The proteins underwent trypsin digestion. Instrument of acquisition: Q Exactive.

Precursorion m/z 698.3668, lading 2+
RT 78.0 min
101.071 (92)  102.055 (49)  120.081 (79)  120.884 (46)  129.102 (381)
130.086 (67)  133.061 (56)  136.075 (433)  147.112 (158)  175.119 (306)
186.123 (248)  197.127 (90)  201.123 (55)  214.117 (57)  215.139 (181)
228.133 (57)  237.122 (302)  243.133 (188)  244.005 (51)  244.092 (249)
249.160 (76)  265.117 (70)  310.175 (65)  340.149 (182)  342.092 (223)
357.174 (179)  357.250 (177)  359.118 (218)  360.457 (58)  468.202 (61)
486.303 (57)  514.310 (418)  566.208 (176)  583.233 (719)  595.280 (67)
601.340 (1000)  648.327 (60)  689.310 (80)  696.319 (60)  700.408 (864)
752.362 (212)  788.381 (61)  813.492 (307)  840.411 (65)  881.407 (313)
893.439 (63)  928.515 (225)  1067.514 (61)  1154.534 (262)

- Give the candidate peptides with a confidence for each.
    [Gln->pyro-Glu]-QLDQDIVSPNKR [99%]

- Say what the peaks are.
  601.340 y5, 700.408 y6, 583.233 b5, 514.310 y4, 813.492 y7, 175.119 y1, 244.092 int(DQ), 928.515 y8, 359.118 int(DQD), 340.149 b3, 357.174 int(LDQ), 566.208 b5-NH3, 101.071 Q immonium, 197.127 a2, 468.202 b4, 696.319 b6